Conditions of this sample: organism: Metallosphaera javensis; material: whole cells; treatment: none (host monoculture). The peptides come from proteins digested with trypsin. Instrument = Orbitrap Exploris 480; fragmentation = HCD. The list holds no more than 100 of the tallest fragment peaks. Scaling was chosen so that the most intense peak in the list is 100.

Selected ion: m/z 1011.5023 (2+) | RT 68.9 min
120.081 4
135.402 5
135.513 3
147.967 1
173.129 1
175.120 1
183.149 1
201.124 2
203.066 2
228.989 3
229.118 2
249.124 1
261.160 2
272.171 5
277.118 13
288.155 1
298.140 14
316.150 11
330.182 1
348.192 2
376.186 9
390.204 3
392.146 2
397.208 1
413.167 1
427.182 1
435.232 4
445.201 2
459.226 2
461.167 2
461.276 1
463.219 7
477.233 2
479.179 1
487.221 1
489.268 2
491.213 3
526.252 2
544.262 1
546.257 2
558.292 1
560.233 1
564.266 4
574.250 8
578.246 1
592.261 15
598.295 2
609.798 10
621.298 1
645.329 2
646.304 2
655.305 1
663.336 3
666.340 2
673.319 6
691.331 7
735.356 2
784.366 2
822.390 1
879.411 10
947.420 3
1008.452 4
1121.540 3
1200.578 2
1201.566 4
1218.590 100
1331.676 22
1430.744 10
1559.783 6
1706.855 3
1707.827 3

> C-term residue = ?
Arginine, i.e. R.

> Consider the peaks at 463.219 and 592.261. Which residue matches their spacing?
The gap amounts to 129.042; the matching residue is glutamate (E) at residue mass 129.043.

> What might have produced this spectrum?
#1 DSIFEVIPLEGSHYYPR, near certain

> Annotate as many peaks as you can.
| m/z | ion |
|---|---|
| 120.081 | imm F |
| 173.129 | SI-CO internal |
| 175.120 | y1 |
| 201.124 | SI internal |
| 203.066 | b2 |
| 229.118 | EV internal |
| 249.124 | FE-CO internal |
| 261.160 | IF internal |
| 272.171 | y2 |
| 277.118 | FE internal |
| 288.155 | a3 |
| 298.140 | b3-H2O |
| 316.150 | b3 |
| 330.182 | SIF-H2O internal |
| 348.192 | SIF internal |
| 376.186 | FEV internal |
| 390.204 | IFE internal |
| 397.208 | PLEG internal |
| 435.232 | y3 |
| 463.219 | b4 |
| 477.233 | SIFE internal |
| 489.268 | IFEV internal |
| 564.266 | a5 |
| 574.250 | b5-H2O |
| 592.261 | b5 |
| 598.295 | y4 |
| 609.798 | y10^2 |
| 621.298 | PLEGSH internal |
| 663.336 | a6 |
| 666.340 | y11^2 |
| 673.319 | b6-H2O |
| 691.331 | b6 |
| 735.356 | y5 |
| 822.390 | y6 |
| 879.411 | y7 |
| 1008.452 | y8 |
| 1121.540 | y9 |
| 1200.578 | y10-H2O |
| 1201.566 | y10-NH3 |
| 1218.590 | y10 |
| 1331.676 | y11 |
| 1430.744 | y12 |
| 1559.783 | y13 |
| 1706.855 | y14 |

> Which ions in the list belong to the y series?
y1, y2, y3, y4, y5, y6, y7, y8, y9, y10, y11, y12, y13 and y14.

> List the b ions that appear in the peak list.
b2, b3, b4, b5 and b6.

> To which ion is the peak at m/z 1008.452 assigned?
Assignment for m/z 1008.452: y8, i.e. the last 8 residues (EGSHYYPR), charge 1+.

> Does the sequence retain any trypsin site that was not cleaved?
The peptide contains none.